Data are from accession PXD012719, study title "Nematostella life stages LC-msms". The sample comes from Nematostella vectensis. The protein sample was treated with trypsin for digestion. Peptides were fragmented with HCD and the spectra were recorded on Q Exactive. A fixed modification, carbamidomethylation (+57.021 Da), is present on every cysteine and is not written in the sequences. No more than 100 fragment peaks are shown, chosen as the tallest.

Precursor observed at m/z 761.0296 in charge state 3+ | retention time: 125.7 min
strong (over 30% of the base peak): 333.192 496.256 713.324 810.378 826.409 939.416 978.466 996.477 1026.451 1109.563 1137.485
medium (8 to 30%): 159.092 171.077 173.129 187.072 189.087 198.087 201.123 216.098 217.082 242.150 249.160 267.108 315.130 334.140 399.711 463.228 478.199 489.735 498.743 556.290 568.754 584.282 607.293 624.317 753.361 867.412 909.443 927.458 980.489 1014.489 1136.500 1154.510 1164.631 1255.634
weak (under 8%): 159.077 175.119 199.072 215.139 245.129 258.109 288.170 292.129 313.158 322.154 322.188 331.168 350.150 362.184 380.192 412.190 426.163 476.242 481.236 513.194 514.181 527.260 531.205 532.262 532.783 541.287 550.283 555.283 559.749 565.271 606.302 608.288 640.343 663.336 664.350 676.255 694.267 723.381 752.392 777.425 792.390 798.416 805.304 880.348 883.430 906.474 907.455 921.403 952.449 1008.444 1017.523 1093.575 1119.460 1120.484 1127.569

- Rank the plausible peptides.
  ADFIHELTSLQSEGEQYWK [0.99]

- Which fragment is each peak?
  159.077	a2
159.092	imm. W
171.077	int TS-H2O
173.129	int SL-CO
187.072	b2
189.087	int TS
198.087	int QS-H2O
199.072	int SE-H2O
201.123	int SL
215.139	int LT
216.098	int QS
217.082	int SE
242.150	int LQ
258.109	int EQ
267.108	int HE
292.129	int QY
315.130	int GEQ
322.154	int YW-CO
333.192	y2
334.140	b3
350.150	int YW
362.184	int IHE-H2O
380.192	int IHE
496.256	y3
498.743	b9-H2O^2+
527.260	int FIHE
555.283	b10-H2O^2+
556.290	a5
568.754	y9-H2O^2+
584.282	b5
606.302	y4-H2O
607.293	y4-NH3
624.317	y4
713.324	b6
753.361	y5
798.416	a7
810.378	y6
826.409	b7
909.443	b8-H2O
921.403	y7-H2O
927.458	b8
939.416	y7
996.477	b9-H2O
1008.444	y8-H2O
1014.489	b9
1026.451	y8
1109.563	b10-H2O
1127.569	b10
1136.500	y9-H2O
1137.485	y9-NH3
1154.510	y9
1255.634	b11

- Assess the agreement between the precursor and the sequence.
  The m/z should be 761.0306 in theory, so the error is -1.3 ppm.